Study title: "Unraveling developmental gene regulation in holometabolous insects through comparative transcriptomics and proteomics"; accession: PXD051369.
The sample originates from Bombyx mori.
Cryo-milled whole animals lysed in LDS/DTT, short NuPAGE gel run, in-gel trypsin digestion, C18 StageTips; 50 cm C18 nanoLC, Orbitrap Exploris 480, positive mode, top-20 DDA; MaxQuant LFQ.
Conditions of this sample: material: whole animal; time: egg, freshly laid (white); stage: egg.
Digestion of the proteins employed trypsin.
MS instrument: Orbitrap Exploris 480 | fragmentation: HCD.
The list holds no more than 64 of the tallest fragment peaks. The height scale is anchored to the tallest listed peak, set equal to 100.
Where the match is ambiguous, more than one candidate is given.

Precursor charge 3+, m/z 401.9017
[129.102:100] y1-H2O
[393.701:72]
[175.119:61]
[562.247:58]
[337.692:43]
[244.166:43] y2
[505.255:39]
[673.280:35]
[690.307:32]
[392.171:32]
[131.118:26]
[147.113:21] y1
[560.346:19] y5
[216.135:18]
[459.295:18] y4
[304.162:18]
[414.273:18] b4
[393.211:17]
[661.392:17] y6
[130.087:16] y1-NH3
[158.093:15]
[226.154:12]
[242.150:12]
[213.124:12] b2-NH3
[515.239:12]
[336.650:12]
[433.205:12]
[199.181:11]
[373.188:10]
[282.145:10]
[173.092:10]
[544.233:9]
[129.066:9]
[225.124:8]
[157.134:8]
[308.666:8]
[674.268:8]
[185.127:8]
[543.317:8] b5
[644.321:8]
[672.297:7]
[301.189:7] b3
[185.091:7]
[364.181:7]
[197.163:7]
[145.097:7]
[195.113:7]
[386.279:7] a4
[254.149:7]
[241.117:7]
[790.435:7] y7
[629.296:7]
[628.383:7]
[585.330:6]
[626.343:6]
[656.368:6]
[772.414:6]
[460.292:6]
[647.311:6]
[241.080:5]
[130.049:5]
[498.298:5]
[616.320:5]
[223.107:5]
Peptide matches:
1. KTAIETTSKPK | 0.99
Modifications: none
Molecular formula: C52H94N14O18
Monoisotopic mass: 1202.6871 Da
Mass error: -3.1 ppm
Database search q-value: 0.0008
From protein: Short-chain dehydrogenase/reductase (BmSDR1, D4Q9I1)
Position in protein: 131-141
Protein's organism: Bombyx mori
Observed mass: 1202.683 Da
Residues the ladder does not order: K1-A3, S8-K9